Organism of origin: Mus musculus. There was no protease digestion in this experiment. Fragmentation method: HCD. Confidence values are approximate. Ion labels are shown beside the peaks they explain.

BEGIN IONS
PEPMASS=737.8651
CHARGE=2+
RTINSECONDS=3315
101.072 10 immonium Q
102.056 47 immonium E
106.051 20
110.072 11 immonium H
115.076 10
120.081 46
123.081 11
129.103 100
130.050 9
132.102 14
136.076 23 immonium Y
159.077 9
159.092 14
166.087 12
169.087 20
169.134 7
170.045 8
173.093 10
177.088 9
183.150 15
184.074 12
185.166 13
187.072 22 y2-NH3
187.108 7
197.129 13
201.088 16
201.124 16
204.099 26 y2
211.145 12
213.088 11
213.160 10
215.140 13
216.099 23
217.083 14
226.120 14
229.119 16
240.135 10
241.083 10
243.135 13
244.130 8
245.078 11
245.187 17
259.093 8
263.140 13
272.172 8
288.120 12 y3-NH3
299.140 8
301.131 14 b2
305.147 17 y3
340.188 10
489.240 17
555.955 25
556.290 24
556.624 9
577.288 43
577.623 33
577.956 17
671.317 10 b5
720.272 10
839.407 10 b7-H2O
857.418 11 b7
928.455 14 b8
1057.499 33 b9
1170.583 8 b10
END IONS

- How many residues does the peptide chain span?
  Residue count: 13.

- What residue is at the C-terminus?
  That is alanine (A).

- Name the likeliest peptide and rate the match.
  YHEQLSVAEITNA 0.99

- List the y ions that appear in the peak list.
  y2 and y3.